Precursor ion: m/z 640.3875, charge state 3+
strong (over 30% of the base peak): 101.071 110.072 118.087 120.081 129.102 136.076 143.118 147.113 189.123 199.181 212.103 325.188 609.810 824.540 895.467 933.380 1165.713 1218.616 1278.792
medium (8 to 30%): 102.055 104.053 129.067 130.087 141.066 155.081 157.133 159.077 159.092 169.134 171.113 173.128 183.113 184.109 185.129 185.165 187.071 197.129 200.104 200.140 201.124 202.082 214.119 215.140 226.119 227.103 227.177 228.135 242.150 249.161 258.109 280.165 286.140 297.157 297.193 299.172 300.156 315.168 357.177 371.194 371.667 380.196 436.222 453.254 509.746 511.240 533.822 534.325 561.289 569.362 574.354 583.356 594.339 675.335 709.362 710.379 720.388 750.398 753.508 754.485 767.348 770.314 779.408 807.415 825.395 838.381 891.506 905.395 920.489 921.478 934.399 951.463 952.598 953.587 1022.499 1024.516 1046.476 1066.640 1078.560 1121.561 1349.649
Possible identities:
1. LLGRVTIAQGGVLPNIQAV | 99%
Elemental formula: C86H151N25O24
Calculated monoisotopic mass: 1918.1364 Da
Precursor mass error: +2.2 ppm
Share of listed intensity explained: 22%
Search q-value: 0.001
Termini: one end was not made by the enzyme
Fragment annotation:
ion	m/z
y1	118.087
y2	189.123
b2	227.177
b7	753.508
b8	824.540
b9	952.598
b11	1066.640
b11^2	533.822
b12	1165.713
b12^2	583.356
b13	1278.792
y2-H2O	171.113
y3-H2O	299.172
y3-NH3	300.156
b12-H2O^2	574.354
a2	199.181
Imm-Q	101.071
b11^2 13C	534.325

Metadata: The biological material was derived from Mus musculus. The sample: strain: C57BL/10J; extract: SDS lysate, MED FASP LysC and trypsin digest. Protein cleavage by trypsin. Instrument: Q Exactive HF (fragmentation by HCD).